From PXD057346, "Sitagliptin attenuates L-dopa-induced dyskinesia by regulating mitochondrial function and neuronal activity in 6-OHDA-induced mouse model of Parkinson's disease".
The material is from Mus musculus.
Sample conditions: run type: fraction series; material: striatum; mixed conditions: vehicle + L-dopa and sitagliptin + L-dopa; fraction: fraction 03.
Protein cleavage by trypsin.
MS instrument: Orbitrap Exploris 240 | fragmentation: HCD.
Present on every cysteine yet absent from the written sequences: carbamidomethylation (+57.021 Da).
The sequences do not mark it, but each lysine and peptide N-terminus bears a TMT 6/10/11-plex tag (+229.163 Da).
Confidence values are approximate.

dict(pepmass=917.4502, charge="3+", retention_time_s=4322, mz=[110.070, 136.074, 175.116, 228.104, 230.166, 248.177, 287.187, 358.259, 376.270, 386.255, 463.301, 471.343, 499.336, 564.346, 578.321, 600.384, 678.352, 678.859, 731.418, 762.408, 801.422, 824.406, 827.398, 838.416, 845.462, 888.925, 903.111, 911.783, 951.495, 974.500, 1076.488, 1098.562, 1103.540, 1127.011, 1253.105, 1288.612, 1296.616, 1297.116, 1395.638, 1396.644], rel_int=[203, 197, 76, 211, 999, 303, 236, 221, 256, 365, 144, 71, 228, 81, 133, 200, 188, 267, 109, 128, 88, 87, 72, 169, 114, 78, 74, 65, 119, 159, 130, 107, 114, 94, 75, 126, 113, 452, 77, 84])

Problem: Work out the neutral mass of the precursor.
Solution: The calculation (m/z − 1.00728) × 3 returns 2749.329 Da.

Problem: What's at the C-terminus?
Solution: Lysine (K)

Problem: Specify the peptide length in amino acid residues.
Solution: 19 residues in total.

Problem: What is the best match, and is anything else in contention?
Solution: GVITMNEEYETRFLCNTSK (0.90)

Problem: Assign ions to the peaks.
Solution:
y_1	376.27
y_2	463.30
y_3	564.35
y_5	838.42
y_6	951.50
y_7	1098.56
y_9++	678.35
y_11++	824.41
y_12++	888.93
b_1	287.19
b_2	386.26
b_3	499.34
b_4	600.38
b_5	731.42
b_6	845.46
b_7	974.50
b_8	1103.54
b_10	1395.64
a_2	358.26
a_3	471.34
parent-NH3+++	911.78
immonium Y	136.07
tag ion	230.17
y_9++ isotope	678.86
b_10 isotope	1396.64

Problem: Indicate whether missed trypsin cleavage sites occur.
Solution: It contains 1, located after R12.

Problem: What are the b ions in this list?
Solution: b1, b2, b3, b4, b5, b6, b7, b8 and b10.

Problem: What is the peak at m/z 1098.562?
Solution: The identity of the m/z 1098.562 peak is y_7: the last 7 residues (FLCNTSK), charge 1+.